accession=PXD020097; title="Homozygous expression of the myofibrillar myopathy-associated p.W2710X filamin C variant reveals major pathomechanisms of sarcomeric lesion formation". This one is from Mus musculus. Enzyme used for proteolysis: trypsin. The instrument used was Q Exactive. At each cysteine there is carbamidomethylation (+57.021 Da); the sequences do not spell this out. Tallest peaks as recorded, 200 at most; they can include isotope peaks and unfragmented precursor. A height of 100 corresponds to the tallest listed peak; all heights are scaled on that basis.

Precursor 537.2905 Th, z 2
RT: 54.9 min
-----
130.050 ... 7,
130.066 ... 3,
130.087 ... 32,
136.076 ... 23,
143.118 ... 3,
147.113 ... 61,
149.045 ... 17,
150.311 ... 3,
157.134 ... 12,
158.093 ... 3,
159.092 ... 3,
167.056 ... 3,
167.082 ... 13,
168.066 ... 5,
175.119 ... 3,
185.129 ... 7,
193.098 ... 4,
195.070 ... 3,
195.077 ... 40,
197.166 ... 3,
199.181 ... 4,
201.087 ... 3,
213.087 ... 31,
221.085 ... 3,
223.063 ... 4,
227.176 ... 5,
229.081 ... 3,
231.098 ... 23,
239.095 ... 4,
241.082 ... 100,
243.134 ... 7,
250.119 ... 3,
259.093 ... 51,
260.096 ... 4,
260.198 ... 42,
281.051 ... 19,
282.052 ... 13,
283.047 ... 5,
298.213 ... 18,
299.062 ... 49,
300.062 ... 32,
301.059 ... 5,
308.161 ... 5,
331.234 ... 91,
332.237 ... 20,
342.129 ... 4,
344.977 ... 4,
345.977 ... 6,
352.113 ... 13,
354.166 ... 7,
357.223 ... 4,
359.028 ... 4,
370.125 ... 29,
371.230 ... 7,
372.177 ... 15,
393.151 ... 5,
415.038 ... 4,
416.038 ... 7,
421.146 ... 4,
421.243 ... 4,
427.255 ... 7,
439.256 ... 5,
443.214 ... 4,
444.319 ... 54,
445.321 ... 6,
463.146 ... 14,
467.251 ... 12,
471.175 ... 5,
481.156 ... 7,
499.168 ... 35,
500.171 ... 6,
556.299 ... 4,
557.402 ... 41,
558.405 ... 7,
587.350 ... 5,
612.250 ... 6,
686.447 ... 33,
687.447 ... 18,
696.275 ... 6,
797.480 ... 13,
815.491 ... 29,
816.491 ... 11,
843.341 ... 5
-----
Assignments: 241.082 [b2-H2O]; 331.234 [y3]; 147.113 [y1]; 444.319 [y4]; 259.093 [b2]; 260.198 [y2]; 557.402 [y5]; 499.168 [b4-H2O]; 686.447 [y6]; 130.087 [y1-NH3]; 370.125 [b3-H2O]; 815.491 [y7]; 231.098 [a2]; 332.237 [y3 isotope]; 298.213 [internal LIA]; 687.447 [y6 isotope]; 372.177 [internal EEL]; 797.480 [y7-H2O]; 157.134 [internal IA-CO]; 816.491 [y7 isotope]; 354.166 [internal EEL-H2O]; 558.405 [y5 isotope]; 427.255 [internal ELIA]; 243.134 [internal EL]; 185.129 [internal IA]; 445.321 [y4 isotope]; 500.171 [b4-H2O isotope]; 612.250 [b5-H2O]; 227.176 [internal LI]; 199.181 [internal LI-CO]; 260.096 [b2 isotope]
Best hit: EEEELIALK
Conf.: confident
Modified residues: none; Chemical formula: C47H80N10O18; Precursor error: +1.2 ppm; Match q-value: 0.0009; Stretches of unproven order: none